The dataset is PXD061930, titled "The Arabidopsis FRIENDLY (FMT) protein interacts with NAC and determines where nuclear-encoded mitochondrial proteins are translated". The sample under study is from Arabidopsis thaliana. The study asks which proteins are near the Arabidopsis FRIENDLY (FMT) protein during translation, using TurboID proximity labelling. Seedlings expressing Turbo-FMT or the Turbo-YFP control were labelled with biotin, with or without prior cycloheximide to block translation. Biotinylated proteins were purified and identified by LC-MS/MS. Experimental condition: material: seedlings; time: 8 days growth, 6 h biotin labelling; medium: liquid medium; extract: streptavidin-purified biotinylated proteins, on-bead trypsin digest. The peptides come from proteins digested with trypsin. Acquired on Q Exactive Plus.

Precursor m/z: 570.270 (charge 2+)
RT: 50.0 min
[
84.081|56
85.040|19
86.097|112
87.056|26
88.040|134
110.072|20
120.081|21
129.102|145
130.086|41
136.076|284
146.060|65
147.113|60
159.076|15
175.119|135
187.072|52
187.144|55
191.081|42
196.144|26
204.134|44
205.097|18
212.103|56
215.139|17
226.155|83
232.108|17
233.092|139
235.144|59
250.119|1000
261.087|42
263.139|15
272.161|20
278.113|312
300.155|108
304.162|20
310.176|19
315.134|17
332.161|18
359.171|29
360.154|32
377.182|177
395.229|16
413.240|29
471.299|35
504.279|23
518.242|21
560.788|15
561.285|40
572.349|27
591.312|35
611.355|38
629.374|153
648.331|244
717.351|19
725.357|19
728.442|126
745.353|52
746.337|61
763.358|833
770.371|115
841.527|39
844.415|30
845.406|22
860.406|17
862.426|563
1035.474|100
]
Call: NYVN(+0.98)GSTVER (prob. 99%)
Modifications: deamidation on N4
Formula: C47H74N14O19
Calculated monoisotopic mass: 1138.5255 Da
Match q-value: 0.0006
Neutral mass: 1138.525 Da
Annotation: 250.119 a2+ | 763.358 y7+ | 862.426 y8+ | 278.113 b2+ | 136.076 imm(Y) | 648.331 y6+ | 377.182 b3+ | 175.119 y1+ | 746.337 y7-NH3+ | 235.144 int. YV-CO | 745.353 y7-H2O+ | 261.087 b2-NH3+ | 591.312 y5+ | 360.154 b3-NH3+ | 844.415 y8-H2O+ | 359.171 b3-H2O+ | 87.056 a1+ | 504.279 y4+ | 845.406 y8-NH3+ | 304.162 y2+ | 263.139 int. YV